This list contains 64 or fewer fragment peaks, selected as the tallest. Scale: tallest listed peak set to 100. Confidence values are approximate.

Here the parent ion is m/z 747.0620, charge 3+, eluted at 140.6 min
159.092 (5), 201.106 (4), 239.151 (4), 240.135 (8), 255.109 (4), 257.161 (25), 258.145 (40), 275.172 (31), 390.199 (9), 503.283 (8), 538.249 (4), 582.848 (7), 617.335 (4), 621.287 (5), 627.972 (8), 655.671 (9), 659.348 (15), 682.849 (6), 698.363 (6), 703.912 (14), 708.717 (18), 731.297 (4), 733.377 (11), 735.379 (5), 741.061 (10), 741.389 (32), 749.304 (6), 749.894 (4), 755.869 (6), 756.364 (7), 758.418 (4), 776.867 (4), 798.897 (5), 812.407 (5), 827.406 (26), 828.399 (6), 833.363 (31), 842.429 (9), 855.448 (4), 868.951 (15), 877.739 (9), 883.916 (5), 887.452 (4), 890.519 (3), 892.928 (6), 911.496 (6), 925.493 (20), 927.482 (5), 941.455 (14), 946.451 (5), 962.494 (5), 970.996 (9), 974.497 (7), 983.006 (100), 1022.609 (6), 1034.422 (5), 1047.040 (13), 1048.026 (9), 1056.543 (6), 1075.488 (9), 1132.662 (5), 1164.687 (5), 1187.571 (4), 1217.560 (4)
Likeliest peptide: DRFMAPDIEAAHRLLLDQK
Confidence in the match: almost certain, 99%
Modifications: none
Formula: C98H159N29O29S
Calculated mass: 2238.1579 Da
Intensity explained: 64%
Bond coverage: 12 of 18
Marked peaks:
255.11 b2-NH3
257.16 y2-H2O
258.15 y2-NH3
275.17 y2
390.20 y3
503.28 y4
538.25 b9(2+)
582.85 y10(2+)
621.29 b5
703.91 y12(2+)
708.72 y18(3+)
741.06 precursor-H2O(3+)
741.39 precursor-NH3(3+)
755.87 b13(2+)
756.36 b13(2+) 13C
812.41 b14(2+)
833.36 b7
868.95 b15(2+)
925.49 b16(2+)
946.45 b8
974.50 b17-NH3(2+)
983.01 b17(2+)
1022.61 y8
1047.04 b18(2+)
1075.49 b9
1164.69 y10
1217.56 b11

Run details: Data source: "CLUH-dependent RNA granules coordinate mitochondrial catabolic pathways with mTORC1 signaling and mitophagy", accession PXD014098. Organism(s): Mus musculus. Sample details: material: primary hepatocytes; genotype: liver-specific Cluh knockout. Peptides were generated by digestion with trypsin. Note that the data were acquired on Q Exactive with HCD fragmentation.